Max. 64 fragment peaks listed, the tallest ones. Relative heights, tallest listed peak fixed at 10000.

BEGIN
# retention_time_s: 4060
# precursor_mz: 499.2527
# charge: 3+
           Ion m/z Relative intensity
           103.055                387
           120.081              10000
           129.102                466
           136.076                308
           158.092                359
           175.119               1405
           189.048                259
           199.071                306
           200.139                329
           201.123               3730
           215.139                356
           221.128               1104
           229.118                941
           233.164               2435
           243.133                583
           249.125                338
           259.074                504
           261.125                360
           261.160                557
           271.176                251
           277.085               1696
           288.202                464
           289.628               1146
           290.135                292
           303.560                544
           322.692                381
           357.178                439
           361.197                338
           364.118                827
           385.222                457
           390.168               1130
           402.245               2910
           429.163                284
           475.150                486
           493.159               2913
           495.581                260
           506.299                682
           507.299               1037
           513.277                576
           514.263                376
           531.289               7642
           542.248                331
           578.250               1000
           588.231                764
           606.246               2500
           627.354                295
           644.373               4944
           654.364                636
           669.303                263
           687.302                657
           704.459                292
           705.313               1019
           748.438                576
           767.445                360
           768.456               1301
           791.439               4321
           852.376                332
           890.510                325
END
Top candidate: SEM[+15.9949]EIVFLENLR (prob. 0.99)
Calculated mass: 1494.7388 Da | Precursor error: -1.7 ppm | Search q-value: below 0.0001 | From protein: Putative hydroxypyruvate isomerase (HYI, E1BAZ4) | Position in protein: 123-134 | Taxon: Bos taurus | Observed mass: 1494.736 Da | Order taken from the database: S1-M3
Identified fragments:
175.119,y1
288.202,y2
402.245,y3
531.289,y4
644.373,y5
322.692,y5 2+
791.439,y6
890.510,y7
364.118,b3
493.159,b4
606.246,b5
705.313,b6
852.376,b7
158.092,y1-NH3
271.176,y2-NH3
385.222,y3-NH3
513.277,y4-H2O
514.263,y4-NH3
199.071,b2-H2O
429.163,b4-CH4SO
475.150,b4-H2O
542.248,b5-CH4SO
588.231,b5-H2O
687.302,b6-H2O
578.250,a5
215.139,internal EI-CO
233.164,internal FL-CO
243.133,internal EI
259.074,internal EM[+15.9949]-H2O
261.160,internal FL
277.085,internal EM[+15.9949]
357.178,internal LEN
390.168,internal M[+15.9949]EI
120.081,Imm-F

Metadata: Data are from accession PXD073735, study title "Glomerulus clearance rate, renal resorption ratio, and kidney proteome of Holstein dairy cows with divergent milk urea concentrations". This one is from Bos taurus. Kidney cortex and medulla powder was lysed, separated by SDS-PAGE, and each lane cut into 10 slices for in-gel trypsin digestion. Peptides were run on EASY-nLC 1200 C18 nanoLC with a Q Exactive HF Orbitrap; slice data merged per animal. The sample: strain: German Holstein; material: kidney cortex and medulla; medium: total mixed ration, 15% crude protein. The digest was prepared with trypsin. Acquisition was done on Q Exactive HF.